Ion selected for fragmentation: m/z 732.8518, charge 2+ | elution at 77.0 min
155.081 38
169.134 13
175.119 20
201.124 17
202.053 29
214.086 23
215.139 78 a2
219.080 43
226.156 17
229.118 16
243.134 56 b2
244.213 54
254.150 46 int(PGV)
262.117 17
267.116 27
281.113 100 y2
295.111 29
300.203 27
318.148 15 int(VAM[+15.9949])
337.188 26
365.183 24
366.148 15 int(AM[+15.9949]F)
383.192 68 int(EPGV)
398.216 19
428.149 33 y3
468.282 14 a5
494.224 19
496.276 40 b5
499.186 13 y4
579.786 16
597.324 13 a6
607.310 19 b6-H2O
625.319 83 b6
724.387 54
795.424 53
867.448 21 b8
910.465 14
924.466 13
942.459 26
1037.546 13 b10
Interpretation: IEPGVELEVAM[+15.9949]FD 0.99
Modifications: oxidation on M11; Elemental formula: C65H101N13O23S; Calculated mass: 1463.6854 Da; Precursor mass error: +2.5 ppm; Backbone bonds with an ion: 7 of 12; Organism: Entamoeba histolytica; Residues whose order the peaks leave open: I1-E2, P3-V5, L7-E8, F12-D13

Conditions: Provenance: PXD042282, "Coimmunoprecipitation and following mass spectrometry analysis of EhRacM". In terms of species, the sample is from Entamoeba histolytica HM-1:IMSS. Sample details: strain: HM-1:IMSS; material: trophozoites; genotype: HA-EhRacM overexpression; treatment: DSP crosslinking; medium: BIS medium; extract: anti-HA co-immunoprecipitation eluate. Peptides were generated by digestion with trypsin. The peptides were measured on Orbitrap Fusion Lumos.